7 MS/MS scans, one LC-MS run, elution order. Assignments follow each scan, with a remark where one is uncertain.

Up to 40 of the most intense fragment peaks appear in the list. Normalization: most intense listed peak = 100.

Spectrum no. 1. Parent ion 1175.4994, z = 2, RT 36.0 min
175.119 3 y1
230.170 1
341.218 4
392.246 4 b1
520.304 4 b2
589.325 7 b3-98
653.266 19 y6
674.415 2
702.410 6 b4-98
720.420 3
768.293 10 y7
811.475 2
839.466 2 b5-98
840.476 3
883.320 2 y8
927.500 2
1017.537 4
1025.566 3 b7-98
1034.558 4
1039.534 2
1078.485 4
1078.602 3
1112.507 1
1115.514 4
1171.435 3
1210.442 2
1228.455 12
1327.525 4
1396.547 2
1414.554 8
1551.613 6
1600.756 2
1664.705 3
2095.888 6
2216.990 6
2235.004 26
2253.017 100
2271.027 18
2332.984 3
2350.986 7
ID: [TMTpro]-SQS[Phospho]LHSVGGTEDDSSC[Carbamidomethyl]GSR
Confidence: 0.75
Alternative assignments: [TMTpro]-SQSLHS[Phospho]VGGTEDDSSC[Carbamidomethyl]GSR (confidence 0.20)
Species: Rattus norvegicus

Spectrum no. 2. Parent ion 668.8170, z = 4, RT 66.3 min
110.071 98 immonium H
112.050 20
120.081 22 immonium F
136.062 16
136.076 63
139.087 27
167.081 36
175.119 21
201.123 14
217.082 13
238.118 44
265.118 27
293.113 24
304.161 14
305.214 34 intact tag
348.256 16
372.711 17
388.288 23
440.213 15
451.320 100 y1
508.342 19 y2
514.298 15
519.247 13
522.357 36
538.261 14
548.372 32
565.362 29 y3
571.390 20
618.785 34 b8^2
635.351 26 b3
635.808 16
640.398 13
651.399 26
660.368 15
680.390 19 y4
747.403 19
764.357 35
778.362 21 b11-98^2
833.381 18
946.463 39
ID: [TMTpro]-LGC[Carbamidomethyl]HSFDDHLS[Phospho]PNQDGGK[TMTpro]
Confidence: 0.75
Alternative assignments: [TMTpro]-LGC[Carbamidomethyl]HS[Phospho]FDDHLSPNQDGGK[TMTpro] (confidence 0.15)
Species: Rattus norvegicus

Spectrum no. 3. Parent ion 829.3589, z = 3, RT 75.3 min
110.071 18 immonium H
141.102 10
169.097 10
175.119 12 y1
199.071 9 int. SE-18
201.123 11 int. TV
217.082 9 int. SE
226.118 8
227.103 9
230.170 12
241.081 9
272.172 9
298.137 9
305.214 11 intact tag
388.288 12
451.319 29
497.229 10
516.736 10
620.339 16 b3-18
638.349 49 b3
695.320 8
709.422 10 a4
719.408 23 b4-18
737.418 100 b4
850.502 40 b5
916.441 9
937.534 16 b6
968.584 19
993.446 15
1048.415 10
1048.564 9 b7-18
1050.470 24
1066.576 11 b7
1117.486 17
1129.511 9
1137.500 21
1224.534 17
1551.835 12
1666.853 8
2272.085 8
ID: [TMTpro]-MTTVLSESSGPSNAS[Phospho]HS[Phospho]SSR
Confidence: 0.10
Alternative assignments: [TMTpro]-MTTVLSESSGPS[Phospho]NAS[Phospho]HSSSR (confidence 0.10); [TMTpro]-MTTVLSESS[Phospho]GPSNAS[Phospho]HSSSR (confidence 0.05); [TMTpro]-MTTVLSESSGPSNAS[Phospho]HSSS[Phospho]R (confidence 0.05)

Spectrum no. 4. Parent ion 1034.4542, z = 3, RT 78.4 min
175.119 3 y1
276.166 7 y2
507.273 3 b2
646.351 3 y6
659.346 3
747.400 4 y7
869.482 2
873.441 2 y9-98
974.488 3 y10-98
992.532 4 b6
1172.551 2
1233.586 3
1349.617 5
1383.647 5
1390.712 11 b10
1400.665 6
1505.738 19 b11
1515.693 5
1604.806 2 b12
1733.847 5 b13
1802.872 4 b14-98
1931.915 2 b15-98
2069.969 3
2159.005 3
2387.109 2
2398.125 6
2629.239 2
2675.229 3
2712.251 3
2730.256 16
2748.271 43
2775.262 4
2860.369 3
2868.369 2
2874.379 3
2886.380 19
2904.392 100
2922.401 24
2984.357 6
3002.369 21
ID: [TMTpro]-SDISERPSVDDVES[Phospho]ETGS[Phospho]TGALETR
Confidence: 0.80
Alternative assignments: [TMTpro]-SDISERPSVDDVES[Phospho]ET[Phospho]GSTGALETR (confidence 0.15)
Species: Rattus norvegicus

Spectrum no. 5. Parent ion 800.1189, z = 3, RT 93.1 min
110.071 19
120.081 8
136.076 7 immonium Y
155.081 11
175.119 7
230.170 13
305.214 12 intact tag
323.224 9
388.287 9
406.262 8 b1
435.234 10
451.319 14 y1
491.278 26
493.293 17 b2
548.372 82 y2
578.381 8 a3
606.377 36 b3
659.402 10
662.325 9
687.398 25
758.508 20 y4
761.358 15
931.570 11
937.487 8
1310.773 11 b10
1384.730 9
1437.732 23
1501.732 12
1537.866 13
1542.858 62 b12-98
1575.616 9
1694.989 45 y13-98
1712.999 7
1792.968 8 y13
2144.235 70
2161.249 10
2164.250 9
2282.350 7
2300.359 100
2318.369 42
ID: [TMTpro]-TSLPPISPGRYS[Phospho]PIPK[TMTpro]
Confidence: 0.85
Alternative assignments: none
Formula: C95[13C]14H179N22[15N]4O31P; Mass error: +1.3 ppm; Species: Rattus norvegicus

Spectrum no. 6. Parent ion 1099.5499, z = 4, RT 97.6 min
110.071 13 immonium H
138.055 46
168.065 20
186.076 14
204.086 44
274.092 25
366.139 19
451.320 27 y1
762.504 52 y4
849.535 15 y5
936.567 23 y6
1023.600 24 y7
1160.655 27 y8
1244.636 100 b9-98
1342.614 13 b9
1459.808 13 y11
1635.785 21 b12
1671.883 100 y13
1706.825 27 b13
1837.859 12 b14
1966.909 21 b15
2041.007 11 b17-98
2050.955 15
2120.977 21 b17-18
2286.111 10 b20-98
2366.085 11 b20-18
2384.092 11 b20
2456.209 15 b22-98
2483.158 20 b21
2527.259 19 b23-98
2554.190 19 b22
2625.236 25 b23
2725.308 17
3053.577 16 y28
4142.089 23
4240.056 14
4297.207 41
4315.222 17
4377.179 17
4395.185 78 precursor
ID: [TMTpro]-ELC[Carbamidomethyl]S[Phospho]GPARSPPVAMETASTGVAAVPDALDHSSSPTLK[TMTpro]
Confidence: 0.75
Alternative assignments: [TMTpro]-ELC[Carbamidomethyl]SGPARS[Phospho]PPVAMETASTGVAAVPDALDHSSSPTLK[TMTpro] (confidence 0.20)
Species: Rattus norvegicus

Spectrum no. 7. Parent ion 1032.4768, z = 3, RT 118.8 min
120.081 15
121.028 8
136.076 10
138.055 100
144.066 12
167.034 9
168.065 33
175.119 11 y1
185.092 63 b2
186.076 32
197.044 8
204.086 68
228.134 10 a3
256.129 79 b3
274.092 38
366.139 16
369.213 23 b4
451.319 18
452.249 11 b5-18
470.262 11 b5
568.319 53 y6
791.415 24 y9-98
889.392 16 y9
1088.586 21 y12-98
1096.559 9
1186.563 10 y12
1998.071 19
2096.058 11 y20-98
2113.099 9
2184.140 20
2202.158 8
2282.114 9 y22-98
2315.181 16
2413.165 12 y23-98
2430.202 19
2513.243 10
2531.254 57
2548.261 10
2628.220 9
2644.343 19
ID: [Acetyl]-AAALTDMADLEELSRLS[Phospho]PLSPGS[Phospho]PGPAAR
Confidence: 0.75
Alternative assignments: [Acetyl]-AAALTDMADLEELS[Phospho]RLSPLSPGS[Phospho]PGPAAR (confidence 0.10)
Species: Rattus norvegicus

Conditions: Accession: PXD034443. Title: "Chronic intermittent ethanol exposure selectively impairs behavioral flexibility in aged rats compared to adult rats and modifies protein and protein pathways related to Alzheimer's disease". Biological source: Rattus norvegicus. Experimental condition: material: hippocampus; time: young adult (8 weeks old at start); extract: phosphopeptide enrichment; tmt mix: ethanol gavage and water gavage rats; fraction: 3. The proteins had been digested by trypsin. Spectrometer: Q Exactive HF.